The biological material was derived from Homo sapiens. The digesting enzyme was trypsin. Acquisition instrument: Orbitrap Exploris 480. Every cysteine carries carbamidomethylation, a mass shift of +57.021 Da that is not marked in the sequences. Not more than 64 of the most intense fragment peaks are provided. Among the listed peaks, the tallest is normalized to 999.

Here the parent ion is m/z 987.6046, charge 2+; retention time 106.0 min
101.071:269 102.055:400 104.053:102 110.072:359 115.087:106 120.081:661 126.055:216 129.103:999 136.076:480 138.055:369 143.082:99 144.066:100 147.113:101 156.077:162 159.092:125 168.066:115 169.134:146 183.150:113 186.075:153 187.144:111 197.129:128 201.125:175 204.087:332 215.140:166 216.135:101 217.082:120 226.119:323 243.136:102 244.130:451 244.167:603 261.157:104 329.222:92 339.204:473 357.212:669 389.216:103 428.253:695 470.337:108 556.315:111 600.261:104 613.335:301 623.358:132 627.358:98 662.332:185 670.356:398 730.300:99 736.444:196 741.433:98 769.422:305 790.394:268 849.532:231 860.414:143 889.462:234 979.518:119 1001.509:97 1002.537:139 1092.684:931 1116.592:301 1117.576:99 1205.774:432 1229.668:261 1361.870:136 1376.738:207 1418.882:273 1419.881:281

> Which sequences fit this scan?
  [Carbamyl]-VTIAQGGVLPNIQAVLLPK	90%

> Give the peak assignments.
y1-H2O at 129.103 | y10 at 1092.684 | b4 at 428.253 | b3 at 357.212 | y2 at 244.167 | b3-H2O at 339.204 | b2 at 244.130 | y11 at 1205.774 | b7 at 670.356 | b2-H2O at 226.119 | b8 at 769.422 | b6 at 613.335 | y14 iso1 at 1419.881 | y14 at 1418.882 | imm Q at 101.071 | TI internal at 215.140 | y13 at 1361.870 | PNIQAV internal at 623.358 | TI-H2O internal at 197.129 | TI-CO internal at 187.144 | b5 at 556.315 | y4 at 470.337 | a1 at 115.087 | y1 at 147.113 | a2 at 216.135 | b1 at 143.082 | a8 at 741.433 | a3 at 329.222

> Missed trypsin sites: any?
There are none.

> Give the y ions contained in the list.
y1, y2, y4, y10, y11, y13 and y14.

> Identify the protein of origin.
Histone H2A type 1-A (H2AC1, Q96QV6), residues 101 to 119; number of other genes with the same peptide: 12.